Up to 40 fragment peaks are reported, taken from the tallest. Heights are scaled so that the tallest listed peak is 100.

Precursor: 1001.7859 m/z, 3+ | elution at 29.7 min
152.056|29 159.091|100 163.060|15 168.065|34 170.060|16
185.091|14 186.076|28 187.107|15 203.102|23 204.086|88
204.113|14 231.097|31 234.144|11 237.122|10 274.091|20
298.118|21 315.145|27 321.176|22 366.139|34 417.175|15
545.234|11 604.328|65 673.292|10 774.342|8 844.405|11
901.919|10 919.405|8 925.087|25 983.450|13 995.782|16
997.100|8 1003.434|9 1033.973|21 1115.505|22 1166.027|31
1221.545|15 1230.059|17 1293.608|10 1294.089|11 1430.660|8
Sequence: TEWQQTYTYDSGIHSGANTC[Carbamidomethyl]VPSVSSK
Posterior probability: 99%
Observed mass: 3002.336 Da | Residues whose order the peaks leave open: T1-E2, S11-I13, S15-V21, P22-V24, S26-K27
Assigned peaks:
* 159.091 = Imm-W
* 185.091 = internal-PS
* 187.107 = internal-SV
* 203.102 = a2
* 231.097 = b2
* 234.144 = y2
* 315.145 = internal-WQ
* 321.176 = y3
* 417.175 = b3
* 545.234 = b4
* 604.328 = y6
* 673.292 = b5
* 774.342 = b6
* 844.405 = y17^2
* 901.919 = y18^2
* 925.087 = y25^3
* 983.450 = y19^2
* 995.782 = precursor-H2O^3
* 1033.973 = y20^2
* 1115.505 = y21^2
* 1166.027 = y22^2
* 1221.545 = y23-NH3^2
* 1230.059 = y23^2
* 1293.608 = y13
* 1294.089 = y24^2
* 1430.660 = y14

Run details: Digested with trypsin. Fragmented using HCD.